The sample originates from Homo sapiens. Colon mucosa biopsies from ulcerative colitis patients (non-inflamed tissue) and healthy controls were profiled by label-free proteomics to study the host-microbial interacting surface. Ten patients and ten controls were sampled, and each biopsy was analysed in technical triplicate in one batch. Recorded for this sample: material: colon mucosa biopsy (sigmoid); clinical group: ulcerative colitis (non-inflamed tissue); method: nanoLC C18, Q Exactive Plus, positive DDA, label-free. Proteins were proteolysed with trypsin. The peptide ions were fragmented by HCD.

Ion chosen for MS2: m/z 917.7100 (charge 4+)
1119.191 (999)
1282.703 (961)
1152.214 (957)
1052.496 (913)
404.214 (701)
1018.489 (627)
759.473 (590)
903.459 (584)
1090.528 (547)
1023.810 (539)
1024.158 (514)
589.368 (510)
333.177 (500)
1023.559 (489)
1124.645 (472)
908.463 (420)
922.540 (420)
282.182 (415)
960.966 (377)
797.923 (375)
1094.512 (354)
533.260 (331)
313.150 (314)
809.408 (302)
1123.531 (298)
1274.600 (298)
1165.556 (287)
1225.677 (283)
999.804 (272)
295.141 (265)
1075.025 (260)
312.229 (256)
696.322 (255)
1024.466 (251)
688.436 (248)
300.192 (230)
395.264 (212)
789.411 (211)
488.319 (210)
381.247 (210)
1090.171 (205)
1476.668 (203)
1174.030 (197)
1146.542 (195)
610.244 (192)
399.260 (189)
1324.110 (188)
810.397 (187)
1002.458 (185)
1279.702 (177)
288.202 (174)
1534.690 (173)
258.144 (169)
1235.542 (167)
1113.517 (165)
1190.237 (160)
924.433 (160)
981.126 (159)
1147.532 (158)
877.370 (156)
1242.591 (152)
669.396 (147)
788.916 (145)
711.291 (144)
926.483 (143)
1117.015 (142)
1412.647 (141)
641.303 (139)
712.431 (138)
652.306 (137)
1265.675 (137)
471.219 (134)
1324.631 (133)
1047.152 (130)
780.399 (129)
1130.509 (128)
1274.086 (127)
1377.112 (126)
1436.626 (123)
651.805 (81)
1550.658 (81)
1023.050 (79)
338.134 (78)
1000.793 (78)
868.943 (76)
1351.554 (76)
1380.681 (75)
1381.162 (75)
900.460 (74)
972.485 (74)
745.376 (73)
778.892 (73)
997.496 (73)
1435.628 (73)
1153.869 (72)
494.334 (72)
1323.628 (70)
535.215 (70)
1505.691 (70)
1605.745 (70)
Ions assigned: 333.177 y(3) +GEK, 404.214 y(4) +A, 533.260 y(5) +E, 696.322 y(6) +Y, 809.408 y(7) +L, 924.433 y(8) +D, 1052.496 y(9) +Q, 1123.531 y(10) +A, 903.459 y(16)(2+), 960.966 y(17)(2+) +D, 1018.489 y(18)(2+) +D, 1075.025 y(19)(2+) +L, 999.804 y(27)(3+), 1534.690 y(28)(2+) +A, 1090.171 y(30)(3+) +LS, 1119.191 y(31)(3+) +S, 1152.214 y(32)(3+) +V, 312.229 b(3) +VLV, 399.260 b(4) +S, 258.144 y(2)-18, 1505.691 y(13)-17, 1147.532 y(20)-18(2+), 381.247 b(4)-18, 494.334 b(5)-18, 922.540 b(10)-18, 282.182 internal-LVS-18, 300.192 internal-LVS
Assignment: VLVSLSAGGRDEGNYLDDALVRQDAQDLYEAGEK as its M+1 isotope
Chance of being right: 80%
Alternatives: VLVSLSAGGRDEGN[+0.9840]YLDDALVRQDAQDLYEAGEK (10%)
Either deamidation, or the instrument picked a heavier isotope.
Precursor neutral mass: 3666.811 Da (M+1 peak)